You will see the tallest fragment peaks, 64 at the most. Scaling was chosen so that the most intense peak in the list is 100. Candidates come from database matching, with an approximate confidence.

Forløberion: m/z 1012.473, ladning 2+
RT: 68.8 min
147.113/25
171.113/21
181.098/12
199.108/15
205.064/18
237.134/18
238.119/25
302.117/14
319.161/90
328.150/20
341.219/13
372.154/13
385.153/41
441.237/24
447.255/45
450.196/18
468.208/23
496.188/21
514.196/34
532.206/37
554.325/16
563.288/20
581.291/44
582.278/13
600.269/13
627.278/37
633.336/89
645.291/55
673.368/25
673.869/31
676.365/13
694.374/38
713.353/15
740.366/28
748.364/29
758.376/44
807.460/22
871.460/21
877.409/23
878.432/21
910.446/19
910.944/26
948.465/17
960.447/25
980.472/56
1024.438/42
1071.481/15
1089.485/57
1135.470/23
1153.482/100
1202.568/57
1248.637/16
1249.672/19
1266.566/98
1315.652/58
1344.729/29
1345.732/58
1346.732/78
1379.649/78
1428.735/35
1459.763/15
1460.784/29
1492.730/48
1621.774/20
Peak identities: 147.113 = y1 +K, 319.161 = y3 +GD, 447.255 = y4 +K, 633.336 = y5 +W, 748.364 = y6 +D, 877.409 = y7 +E, 1024.438 = y8 +M[Oxidation], 1153.482 = y9 +E, 1266.566 = y10 +I, 1379.649 = y11 +L, 1492.730 = y12 +L, 1621.774 = y13 +E, 910.446 = y15 2+ +PT, 205.064 = b2 +M[Oxidation]G, 302.117 = b3 +P, 532.206 = b5 +TE, 645.291 = b6 +L, 758.376 = b7 +L, 871.460 = b8 +I, 960.447 = y8-CH4SO, 1089.485 = y9-CH4SO, 1135.470 = y9-H2O, 1202.568 = y10-CH4SO, 1315.652 = y11-CH4SO, 1428.735 = y12-CH4SO, 238.119 = b3-CH4SO, 385.153 = b4-H2O, 468.208 = b5-CH4SO, 514.196 = b5-H2O, 581.291 = b6-CH4SO, 627.278 = b6-H2O, 694.374 = b7-CH4SO, 740.366 = b7-H2O, 807.460 = b8-CH4SO, 980.472 = precursor-CH4SO 2+, 171.113 = internal PT-CO, 181.098 = internal PT-H2O, 199.108 = internal PT, 328.150 = internal PTE, 441.237 = internal PTEL, 910.944 = y15 2+ M+1
Peptide candidates:
1. M[Oxidation]GPTELLIEM[Oxidation]EDWKGDK - firm
Modified residues: oxidation on M1 and oxidation on M10 | Chemical formula: C87H138N20O31S2 | Explained intensity: 76% | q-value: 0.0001 | Species: Homo sapiens | Measured neutral mass: 2022.931 Da | Stretches of unproven order: M1-G2, G15-D16

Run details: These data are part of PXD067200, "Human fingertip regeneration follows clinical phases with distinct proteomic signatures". The biological source of the sample is Homo sapiens. Sample details: material: wound fluid; clinical group: fingertip amputation wound; treatment: silicone finger cap. Proteins were digested with trypsin. Spectra were acquired on Q Exactive HF.